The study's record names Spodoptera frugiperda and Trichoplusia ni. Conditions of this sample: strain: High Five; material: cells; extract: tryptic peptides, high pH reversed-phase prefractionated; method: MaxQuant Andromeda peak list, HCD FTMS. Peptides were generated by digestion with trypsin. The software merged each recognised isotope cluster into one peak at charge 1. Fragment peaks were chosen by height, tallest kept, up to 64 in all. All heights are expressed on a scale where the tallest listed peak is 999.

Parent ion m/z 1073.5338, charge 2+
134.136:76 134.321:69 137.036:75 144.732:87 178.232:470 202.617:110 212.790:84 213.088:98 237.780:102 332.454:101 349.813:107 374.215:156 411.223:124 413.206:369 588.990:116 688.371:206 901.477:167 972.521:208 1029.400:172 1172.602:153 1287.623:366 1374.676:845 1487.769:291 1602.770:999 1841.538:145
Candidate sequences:
#1 ETLSIDLSDEAANVQSVAQR (0.90)
Modifications: none | Chemical formula: C88H148N26O36 | Precursor mass error: -0.9 ppm | Matched intensity: 68% | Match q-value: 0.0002 | Taxon: Trichoplusia ni | Neutral mass: 2145.053 Da
Peak labels: [(213.09, "b2-H2O+"), (374.22, "y3+"), (413.21, "b4-H2O+"), (688.37, "y6+"), (901.48, "y8+"), (972.52, "y9+"), (1172.60, "y11+"), (1287.62, "y12+"), (1374.68, "y13+"), (1487.77, "y14+"), (1602.77, "y15+")]